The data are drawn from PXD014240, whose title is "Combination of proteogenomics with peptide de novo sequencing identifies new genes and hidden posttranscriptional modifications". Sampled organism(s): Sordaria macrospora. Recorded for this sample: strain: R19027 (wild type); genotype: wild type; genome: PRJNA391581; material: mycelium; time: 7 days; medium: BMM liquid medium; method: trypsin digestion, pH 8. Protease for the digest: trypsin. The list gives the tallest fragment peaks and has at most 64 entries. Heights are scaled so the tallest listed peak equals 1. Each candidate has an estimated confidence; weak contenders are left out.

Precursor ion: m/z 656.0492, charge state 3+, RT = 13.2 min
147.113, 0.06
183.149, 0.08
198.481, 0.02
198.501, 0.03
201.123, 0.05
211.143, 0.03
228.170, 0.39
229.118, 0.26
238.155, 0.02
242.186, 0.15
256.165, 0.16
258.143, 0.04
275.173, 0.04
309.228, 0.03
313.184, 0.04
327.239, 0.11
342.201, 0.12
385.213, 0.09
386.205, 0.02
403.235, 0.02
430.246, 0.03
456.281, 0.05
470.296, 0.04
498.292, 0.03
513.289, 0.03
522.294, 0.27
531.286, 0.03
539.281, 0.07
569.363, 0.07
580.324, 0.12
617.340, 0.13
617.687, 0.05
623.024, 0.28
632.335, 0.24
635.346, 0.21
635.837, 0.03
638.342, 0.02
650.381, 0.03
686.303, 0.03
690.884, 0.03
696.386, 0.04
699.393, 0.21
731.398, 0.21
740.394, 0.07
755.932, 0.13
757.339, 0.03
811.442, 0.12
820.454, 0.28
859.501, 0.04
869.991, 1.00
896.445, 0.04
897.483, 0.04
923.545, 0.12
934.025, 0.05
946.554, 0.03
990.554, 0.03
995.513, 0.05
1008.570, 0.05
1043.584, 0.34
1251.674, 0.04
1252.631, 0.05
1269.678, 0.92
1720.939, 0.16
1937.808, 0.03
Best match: VKVEIKPEPSKVTQQQK (confidence 99%)
Modifications: none; Elemental formula: C87H152N24O27; Calculated mass: 1965.1259 Da; Precursor mass error: -0.1 ppm; Share of listed intensity explained: 86%; Backbone bonds with an ion: 14 of 16; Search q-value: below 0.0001
Explained peaks:
147.113  y1
201.123  VT internal
211.143  b2-NH3
228.170  b2
229.118  VE internal
242.186  IK internal
258.143  y2-NH3
275.173  y2
309.228  b3-H2O
313.184  PSK internal
327.239  b3
342.201  VEI internal
386.205  y3-NH3
403.235  y3
430.246  y7++
456.281  b4
470.296  KVEI internal
513.289  y9-H2O++
522.294  y9++
531.286  y4
539.281  PEPSK internal
569.363  b5
580.324  y15+++
623.024  y16+++
632.335  y5
635.346  y11++
650.381  p-NH3+++
690.884  y12-NH3++
699.393  y12++
731.398  y6
755.932  y13++
811.442  y14-H2O++
820.454  y14++
859.501  y7
869.991  y15++
923.545  b8
934.025  y16++
1043.584  y9
1251.674  y11-H2O
1252.631  y11-NH3
1269.678  y11
1720.939  y15-H2O